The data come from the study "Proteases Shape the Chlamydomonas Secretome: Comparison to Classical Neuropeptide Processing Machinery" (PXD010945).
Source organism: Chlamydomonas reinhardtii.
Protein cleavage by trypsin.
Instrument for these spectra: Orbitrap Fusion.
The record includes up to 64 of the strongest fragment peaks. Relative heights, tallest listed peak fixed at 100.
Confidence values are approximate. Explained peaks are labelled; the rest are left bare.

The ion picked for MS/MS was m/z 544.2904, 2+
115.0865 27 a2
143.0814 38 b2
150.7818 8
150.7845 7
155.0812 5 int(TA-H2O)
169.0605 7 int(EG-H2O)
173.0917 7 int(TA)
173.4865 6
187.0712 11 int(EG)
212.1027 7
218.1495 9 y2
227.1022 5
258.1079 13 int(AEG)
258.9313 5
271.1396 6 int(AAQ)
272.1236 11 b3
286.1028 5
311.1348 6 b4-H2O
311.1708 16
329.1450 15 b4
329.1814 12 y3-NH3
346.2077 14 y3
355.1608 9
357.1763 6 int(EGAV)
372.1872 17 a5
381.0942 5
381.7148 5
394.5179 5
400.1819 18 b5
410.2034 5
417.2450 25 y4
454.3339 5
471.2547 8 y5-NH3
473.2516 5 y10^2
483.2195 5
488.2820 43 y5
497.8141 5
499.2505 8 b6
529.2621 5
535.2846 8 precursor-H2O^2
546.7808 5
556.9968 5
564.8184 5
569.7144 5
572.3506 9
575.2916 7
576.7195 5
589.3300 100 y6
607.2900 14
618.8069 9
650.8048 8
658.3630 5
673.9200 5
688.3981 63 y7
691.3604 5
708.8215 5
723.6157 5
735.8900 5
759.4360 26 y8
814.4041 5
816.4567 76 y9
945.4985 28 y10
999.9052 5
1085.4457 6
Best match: AAEGAVTAAQAK
ID confidence: very strong, 99%
Explained intensity: 73% | Backbone bonds with an ion: 9 of 11 | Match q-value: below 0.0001 | Protein: ADP-ribosylglycohydrolase (CHLRE_11g477950v5, A0A2K3D8I0) | Species: Chlamydomonas reinhardtii